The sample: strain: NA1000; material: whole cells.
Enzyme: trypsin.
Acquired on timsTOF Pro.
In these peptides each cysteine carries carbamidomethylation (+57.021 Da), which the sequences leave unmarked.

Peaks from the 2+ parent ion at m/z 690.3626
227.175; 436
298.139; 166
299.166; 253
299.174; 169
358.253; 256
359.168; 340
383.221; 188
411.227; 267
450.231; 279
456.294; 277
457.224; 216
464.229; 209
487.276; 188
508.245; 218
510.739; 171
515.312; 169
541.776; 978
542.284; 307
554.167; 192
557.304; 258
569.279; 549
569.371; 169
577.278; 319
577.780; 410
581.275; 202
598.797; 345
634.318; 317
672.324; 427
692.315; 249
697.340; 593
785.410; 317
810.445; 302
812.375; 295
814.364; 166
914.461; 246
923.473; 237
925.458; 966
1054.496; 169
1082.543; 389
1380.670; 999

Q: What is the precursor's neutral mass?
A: The value is 1378.711 Da, the product of (m/z − 1.00728) and 2.

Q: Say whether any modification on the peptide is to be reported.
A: No, nothing to report.

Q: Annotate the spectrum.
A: 227.175: b2, 569.279: y5, 577.278: y11^2, 577.780: y11^2 13C, 697.340: y7, 812.375: y8, 925.458: y9, 1054.496: y10

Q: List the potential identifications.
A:
1) LIVELDGAAHEGR 0.90

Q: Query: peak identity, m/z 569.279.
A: m/z 569.279 = y5; the last 5 residues (AHEGR), charge 1+.

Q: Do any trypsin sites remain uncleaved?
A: It has none.